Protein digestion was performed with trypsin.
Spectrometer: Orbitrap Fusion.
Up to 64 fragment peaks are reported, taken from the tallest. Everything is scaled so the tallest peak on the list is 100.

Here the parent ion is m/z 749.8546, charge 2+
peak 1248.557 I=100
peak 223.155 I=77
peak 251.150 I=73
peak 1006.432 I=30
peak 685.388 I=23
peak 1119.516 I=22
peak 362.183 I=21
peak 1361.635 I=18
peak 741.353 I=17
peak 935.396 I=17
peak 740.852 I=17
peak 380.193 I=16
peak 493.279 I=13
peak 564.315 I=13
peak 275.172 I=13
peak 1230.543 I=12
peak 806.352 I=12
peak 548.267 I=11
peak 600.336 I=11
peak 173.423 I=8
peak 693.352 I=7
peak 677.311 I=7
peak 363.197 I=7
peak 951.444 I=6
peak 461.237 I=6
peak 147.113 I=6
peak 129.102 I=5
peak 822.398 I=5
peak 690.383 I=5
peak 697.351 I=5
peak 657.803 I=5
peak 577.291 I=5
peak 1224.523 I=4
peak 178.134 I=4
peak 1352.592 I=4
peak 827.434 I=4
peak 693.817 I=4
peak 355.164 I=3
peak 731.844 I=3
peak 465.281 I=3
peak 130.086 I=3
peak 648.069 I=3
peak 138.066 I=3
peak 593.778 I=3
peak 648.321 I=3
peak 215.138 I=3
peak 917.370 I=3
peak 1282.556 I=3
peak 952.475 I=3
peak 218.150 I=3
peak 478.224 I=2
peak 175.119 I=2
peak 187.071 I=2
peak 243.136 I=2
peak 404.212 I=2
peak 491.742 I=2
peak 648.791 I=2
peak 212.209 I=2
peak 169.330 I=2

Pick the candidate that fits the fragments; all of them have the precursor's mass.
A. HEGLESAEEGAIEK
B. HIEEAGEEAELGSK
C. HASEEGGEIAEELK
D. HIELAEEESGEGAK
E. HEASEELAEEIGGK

Option D. Ion types: b and y; matched: 3 for A, 7 for B, 3 for C, 21 for D and 3 for E.

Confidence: confident, 99%
Peak labels:
* 1248.557 = y_12
* 223.155 = a_2
* 251.150 = b_2
* 1006.432 = y_10
* 1119.516 = y_11
* 362.183 = b_3-H2O
* 1361.635 = y_13
* 741.353 = p-H2O++ iso1
* 935.396 = y_9
* 740.852 = p-H2O++
* 380.193 = b_3
* 493.279 = b_4
* 564.315 = b_5
* 275.172 = y_3
* 1230.543 = y_12-H2O
* 806.352 = y_8
* 548.267 = y_6
* 693.352 = b_6
* 677.311 = y_7
* 951.444 = b_8
* 461.237 = y_5
* 147.113 = y_1
* 129.102 = y_1-H2O
* 822.398 = b_7
* 1352.592 = b_13
* 465.281 = a_4
* 130.086 = y_1-NH3
* 215.138 = internal IE-CO
* 218.150 = y_2
* 187.071 = internal GE
* 243.136 = internal IE
* 404.212 = y_4